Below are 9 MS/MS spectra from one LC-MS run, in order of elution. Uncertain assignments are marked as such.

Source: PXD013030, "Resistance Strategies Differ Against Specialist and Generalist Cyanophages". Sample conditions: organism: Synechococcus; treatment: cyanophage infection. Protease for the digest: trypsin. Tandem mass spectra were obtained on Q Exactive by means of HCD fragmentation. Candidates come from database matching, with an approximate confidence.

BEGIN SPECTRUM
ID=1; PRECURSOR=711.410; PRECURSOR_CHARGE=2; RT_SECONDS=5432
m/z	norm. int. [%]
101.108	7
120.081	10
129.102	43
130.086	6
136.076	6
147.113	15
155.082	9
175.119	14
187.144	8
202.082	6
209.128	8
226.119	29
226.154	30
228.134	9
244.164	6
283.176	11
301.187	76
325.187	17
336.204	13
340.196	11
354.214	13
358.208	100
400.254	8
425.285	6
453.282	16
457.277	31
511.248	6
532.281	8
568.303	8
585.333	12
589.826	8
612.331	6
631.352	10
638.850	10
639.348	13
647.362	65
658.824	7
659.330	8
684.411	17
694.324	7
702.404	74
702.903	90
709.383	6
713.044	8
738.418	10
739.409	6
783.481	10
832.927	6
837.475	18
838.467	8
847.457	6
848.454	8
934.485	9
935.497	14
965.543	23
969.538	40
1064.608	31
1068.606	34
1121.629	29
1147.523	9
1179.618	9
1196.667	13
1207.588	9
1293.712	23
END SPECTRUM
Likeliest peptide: KPQVGEVVQVGPGK
Confidence: near certain, 99%
Modified residues: none; Monoisotopic mass: 1420.8038 Da; Matched intensity: 83%; Backbone bonds with an ion: 11 of 13
Peak identities:
y1+	147.113
y3+	301.187
y4+	358.208
y5+	457.277
y6+	585.333
y7+	684.411
y8+	783.481
y10+	969.538
y11+	1068.606
y12+	1196.667
y13+	1293.712
y13++	647.362
b2+	226.154
b3+	354.214
b4+	453.282
b6+	639.348
b7+	738.418
b8+	837.475
b9+	965.543
b10+	1064.608
b11+	1121.629
y1-H2O+	129.102
y1-NH3+	130.086
y3-H2O+	283.176
y4-H2O+	340.196
y6-NH3+	568.303
y12-H2O++	589.826
y13-NH3++	638.850
b2-NH3+	209.128
b3-H2O+	336.204
a1+	101.108
a4+	425.285
prec-H2O++	702.404
prec-NH3++	702.903
int(GP)	155.082
int(PQ)	226.119
int(QV)	228.134
int(PQV)	325.187
int(PQVGE)	511.248

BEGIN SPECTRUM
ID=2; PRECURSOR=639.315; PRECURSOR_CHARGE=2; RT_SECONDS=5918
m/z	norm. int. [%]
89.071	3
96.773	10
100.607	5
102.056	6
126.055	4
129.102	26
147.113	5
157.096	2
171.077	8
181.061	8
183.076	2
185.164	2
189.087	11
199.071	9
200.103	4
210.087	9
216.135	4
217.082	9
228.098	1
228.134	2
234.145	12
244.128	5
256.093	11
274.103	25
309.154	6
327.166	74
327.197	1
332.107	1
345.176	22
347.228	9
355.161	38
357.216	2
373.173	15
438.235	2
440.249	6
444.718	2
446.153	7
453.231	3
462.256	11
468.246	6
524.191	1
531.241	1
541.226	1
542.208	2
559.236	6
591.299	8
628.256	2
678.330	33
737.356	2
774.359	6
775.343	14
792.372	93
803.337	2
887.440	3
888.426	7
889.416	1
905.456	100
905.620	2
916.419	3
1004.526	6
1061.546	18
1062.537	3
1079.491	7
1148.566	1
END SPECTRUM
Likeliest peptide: no reliable match

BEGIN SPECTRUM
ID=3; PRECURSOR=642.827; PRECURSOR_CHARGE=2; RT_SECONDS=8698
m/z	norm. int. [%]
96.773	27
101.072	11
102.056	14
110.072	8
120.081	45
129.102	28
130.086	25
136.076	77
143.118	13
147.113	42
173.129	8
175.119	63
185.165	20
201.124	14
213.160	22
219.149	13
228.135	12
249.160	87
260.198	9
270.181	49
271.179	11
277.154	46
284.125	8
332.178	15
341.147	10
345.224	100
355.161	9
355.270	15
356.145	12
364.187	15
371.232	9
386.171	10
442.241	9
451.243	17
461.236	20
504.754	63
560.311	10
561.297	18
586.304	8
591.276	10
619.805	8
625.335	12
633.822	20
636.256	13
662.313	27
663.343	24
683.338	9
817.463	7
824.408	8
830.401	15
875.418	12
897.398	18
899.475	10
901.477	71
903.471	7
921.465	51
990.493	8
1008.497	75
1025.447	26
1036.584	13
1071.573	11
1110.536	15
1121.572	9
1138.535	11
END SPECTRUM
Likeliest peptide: YLSPGELDQIK + a sodium ion in place of a proton (+21.982 Da) (site open)
Confidence: very likely, 90%
Peak identities:
y1+	147.113
y2+	260.198
y7+	824.408
y8+	921.465
y9+	1008.497
y9++	504.754
y10+	1121.572
y10++	561.297
b2+	277.154
b3+	364.187
b4+	461.236
b8+	897.398
b9+	1025.447
b10+	1138.535
y1-H2O+	129.102
y1-NH3+	130.086
y3-NH3+	371.232
y9-H2O+	990.493
a2+	249.160
prec-H2O++	633.822
int(LS-CO)	173.129
int(LS)	201.124
Imm-Q	101.072
Imm-Y	136.076

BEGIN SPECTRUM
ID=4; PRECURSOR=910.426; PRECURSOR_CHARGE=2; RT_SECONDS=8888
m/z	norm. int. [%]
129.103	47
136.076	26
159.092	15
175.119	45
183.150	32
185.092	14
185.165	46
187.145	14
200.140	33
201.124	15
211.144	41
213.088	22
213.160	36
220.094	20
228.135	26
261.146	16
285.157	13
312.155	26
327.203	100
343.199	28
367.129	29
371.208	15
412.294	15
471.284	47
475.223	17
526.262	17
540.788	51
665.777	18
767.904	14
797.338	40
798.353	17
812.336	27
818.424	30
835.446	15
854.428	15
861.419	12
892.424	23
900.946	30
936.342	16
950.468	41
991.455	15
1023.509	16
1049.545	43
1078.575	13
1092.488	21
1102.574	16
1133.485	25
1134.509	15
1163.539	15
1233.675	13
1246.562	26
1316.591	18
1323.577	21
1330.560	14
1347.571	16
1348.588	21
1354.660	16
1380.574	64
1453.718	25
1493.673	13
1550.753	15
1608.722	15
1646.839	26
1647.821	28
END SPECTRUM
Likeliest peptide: LVNLGC(+57.02)ATGHPSFVM(+15.99)SN
Confidence: near certain, 99%
Modified residues: carbamidomethylation on C6 and oxidation on M15; Monoisotopic mass: 1818.8393 Da; Matched intensity: 27%; Backbone bonds with an ion: 8 of 16
Peak identities:
y2+	220.094
y3+	367.129
y7+	797.338
y10+	1092.488
y13+	1380.574
y14+	1493.673
b2+	213.160
b3+	327.203
b10+	1023.509
b13+	1354.660
b14+	1453.718
a2+	185.165
int(NLG)	285.157

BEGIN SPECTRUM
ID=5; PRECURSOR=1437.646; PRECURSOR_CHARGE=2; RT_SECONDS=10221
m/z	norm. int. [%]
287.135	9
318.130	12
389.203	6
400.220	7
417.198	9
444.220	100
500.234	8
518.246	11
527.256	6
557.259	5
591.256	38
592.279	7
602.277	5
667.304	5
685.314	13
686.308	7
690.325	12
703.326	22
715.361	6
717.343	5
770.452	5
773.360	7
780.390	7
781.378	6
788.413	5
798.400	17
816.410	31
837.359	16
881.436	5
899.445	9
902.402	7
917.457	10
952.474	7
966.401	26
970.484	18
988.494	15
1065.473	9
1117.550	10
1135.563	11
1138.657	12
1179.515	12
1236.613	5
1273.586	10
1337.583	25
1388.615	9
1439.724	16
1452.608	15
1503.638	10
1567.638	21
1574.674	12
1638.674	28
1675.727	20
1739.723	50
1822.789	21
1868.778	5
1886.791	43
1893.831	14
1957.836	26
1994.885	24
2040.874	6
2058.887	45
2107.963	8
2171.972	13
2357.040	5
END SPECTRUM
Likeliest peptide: TTDVTGQITAFTADDGSSVE(+57.02)MVM(+15.99)PGDR
Confidence: toss-up, 40%
Could also be: TTDVTGQITAFTADDGSSVEM(+57.02)VM(+15.99)PGDR [long shot, 30%]
Same sequence; the site is what is uncertain.
Peak identities for the leading candidate:
y4+	444.220
y5+	591.256
y6+	690.325
y12+	1337.583
y13+	1452.608
y14+	1567.638
y15+	1638.674
y16+	1739.723
y17+	1886.791
y18+	1957.836
y19+	2058.887
y20+	2171.972
y22+	2357.040
b3+	318.130
b4+	417.198
b5+	518.246
b7+	703.326
b8+	816.410
b9+	917.457
b10+	988.494
b11+	1135.563
b12+	1236.613
y5-CH4SO+	527.256
y12-CH4SO+	1273.586
y13-CH4SO+	1388.615
y14-CH4SO+	1503.638
y15-CH4SO+	1574.674
y16-CH4SO+	1675.727
y17-CH4SO+	1822.789
y17-H2O+	1868.778
y18-CH4SO+	1893.831
y19-CH4SO+	1994.885
y19-H2O+	2040.874
y20-CH4SO+	2107.963
b5-H2O+	500.234
b6-H2O+	557.259
b7-H2O+	685.314
b8-H2O+	798.400
b9-H2O+	899.445
b10-H2O+	970.484
b11-H2O+	1117.550
a4+	389.203
a8+	788.413
int(TGQ)	287.135
int(TGQI)	400.220

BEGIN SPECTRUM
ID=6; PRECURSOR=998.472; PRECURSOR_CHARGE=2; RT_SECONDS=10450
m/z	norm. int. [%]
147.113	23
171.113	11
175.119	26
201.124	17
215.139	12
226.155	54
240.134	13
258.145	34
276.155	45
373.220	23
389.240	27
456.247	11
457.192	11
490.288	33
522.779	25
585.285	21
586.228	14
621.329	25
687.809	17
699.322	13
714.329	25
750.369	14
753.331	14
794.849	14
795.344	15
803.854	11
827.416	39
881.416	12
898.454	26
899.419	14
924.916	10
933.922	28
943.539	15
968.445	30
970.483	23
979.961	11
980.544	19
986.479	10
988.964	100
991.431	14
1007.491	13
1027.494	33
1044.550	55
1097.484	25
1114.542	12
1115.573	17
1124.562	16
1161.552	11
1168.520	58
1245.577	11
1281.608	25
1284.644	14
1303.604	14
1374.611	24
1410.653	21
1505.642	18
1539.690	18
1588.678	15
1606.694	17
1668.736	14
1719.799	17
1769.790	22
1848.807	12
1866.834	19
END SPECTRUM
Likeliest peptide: KPTEEEIAESMEMTIEK selected as M+1
Confidence: near certain, 99%
Modified residues: none; Monoisotopic mass: 1993.9224 Da; Matched intensity: 72%; Backbone bonds with an ion: 16 of 16
Peak identities:
y1+	147.113
y2+	276.155
y3+	389.240
y4+	490.288
y5+	621.329
y6+	750.369
y7+	881.416
y8+	968.445
y9+	1097.484
y10+	1168.520
y11+	1281.608
y12+	1410.653
y13+	1539.690
y14+	1668.736
y15+	1769.790
y16+	1866.834
y16++	933.922
b2+	226.155
b4+	456.247
b5+	585.285
b6+	714.329
b7+	827.416
b8+	898.454
b9+	1027.494
b11+	1245.577
b12+	1374.611
b12++	687.809
b13+	1505.642
b13++	753.331
b14+	1606.694
b14++	803.854
b15+	1719.799
b16+	1848.807
b16++	924.916
y2-H2O+	258.145
b14-H2O+	1588.678
b14-H2O++	794.849
b14-NH3++	795.344
prec-H2O++	988.964
int(TI)	215.139
int(PTEE)	457.192
int(PTEEEI)	699.322

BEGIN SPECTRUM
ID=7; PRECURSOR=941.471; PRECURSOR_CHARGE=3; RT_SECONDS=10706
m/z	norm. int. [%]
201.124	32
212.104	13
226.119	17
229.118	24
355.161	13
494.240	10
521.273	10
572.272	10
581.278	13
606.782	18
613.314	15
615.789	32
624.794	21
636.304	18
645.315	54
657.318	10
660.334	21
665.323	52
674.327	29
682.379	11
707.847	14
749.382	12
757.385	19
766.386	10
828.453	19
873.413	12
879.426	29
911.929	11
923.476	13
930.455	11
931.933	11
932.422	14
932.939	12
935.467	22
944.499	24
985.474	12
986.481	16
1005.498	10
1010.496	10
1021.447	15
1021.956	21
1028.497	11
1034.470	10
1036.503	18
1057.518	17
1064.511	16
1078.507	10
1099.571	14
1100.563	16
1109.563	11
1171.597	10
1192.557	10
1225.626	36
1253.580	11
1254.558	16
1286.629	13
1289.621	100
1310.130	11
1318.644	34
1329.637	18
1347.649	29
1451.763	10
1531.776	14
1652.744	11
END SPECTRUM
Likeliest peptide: AIPNTHLVMHGSSSVPQEWLDM(+15.99)INK selected as M+2
Confidence: very likely, 90%
Modified residues: oxidation on M22; Monoisotopic mass: 2819.3735 Da; Matched intensity: 41%; Backbone bonds with an ion: 9 of 24
Peak identities:
y4+	521.273
y5+	636.304
y6+	749.382
y7+	935.467
y8+	1064.511
y9+	1192.557
y10+	1289.621
y10++	645.315
y23++	1318.644
y23+++	879.426
b11+	1171.597
b15+	1531.776
b15++	766.386
b19++	1036.503
y10-CH4SO+	1225.626
y10-CH4SO++	613.314
y18-H2O++	1028.497
y23-CH4SO++	1286.629
y23-NH3++	1310.130
b14-H2O++	707.847
b15-H2O++	757.385
int(PQE)	355.161

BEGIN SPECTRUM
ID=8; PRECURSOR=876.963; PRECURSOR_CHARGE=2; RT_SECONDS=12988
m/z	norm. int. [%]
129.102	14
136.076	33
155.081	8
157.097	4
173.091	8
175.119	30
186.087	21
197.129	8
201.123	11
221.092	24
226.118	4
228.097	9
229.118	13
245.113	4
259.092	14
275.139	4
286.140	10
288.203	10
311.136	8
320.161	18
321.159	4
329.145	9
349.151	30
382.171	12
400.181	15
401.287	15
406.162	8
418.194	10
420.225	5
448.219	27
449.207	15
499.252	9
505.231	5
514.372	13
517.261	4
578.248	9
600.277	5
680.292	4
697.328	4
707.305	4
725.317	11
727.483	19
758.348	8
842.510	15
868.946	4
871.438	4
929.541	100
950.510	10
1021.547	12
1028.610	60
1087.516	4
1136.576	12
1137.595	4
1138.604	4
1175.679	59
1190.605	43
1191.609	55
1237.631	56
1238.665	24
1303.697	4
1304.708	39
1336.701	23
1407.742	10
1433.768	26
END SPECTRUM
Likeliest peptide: unassigned

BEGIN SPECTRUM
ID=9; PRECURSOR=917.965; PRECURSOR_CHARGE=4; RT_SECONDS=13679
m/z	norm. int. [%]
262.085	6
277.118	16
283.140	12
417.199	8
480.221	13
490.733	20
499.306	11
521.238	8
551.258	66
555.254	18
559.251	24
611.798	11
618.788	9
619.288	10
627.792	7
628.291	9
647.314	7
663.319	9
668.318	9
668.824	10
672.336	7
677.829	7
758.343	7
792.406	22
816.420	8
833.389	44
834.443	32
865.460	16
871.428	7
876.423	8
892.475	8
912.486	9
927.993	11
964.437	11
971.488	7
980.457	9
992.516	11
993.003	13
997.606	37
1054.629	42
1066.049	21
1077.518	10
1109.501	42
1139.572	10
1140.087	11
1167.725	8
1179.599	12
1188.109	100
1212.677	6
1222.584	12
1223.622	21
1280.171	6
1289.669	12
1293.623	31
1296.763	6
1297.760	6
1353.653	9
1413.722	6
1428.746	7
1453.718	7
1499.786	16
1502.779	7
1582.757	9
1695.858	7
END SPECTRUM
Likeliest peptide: HNEVAPGQFEIAPFFEAANVASDHQQLIM(+15.99)TVLK selected as M+1
Confidence: very likely, 85%
Modified residues: oxidation on M29; Monoisotopic mass: 3666.8141 Da; Matched intensity: 62%; Backbone bonds with an ion: 14 of 32
Peak identities:
y12+	1428.746
y13+	1499.786
y16++	892.475
y17++	927.993
y18++	992.516
y19++	1066.049
y20++	1139.572
y21++	1188.109
y21+++	792.406
y22++	1223.622
y23++	1280.171
b4+	480.221
b5+	551.258
b8+	833.389
b8++	417.199
b9+	980.457
b9++	490.733
b10+	1109.501
b10++	555.254
b11+	1222.584
b11++	611.798
b12+	1293.623
b12++	647.314
y15-NH3+	1695.858
y21-NH3++	1179.599
int(FE)	277.118
int(PGQ)	283.140
int(PFFE)	521.238
int(PGQFE)	559.251
int(PFFEAA)	663.319
int(PGQFEI)	672.336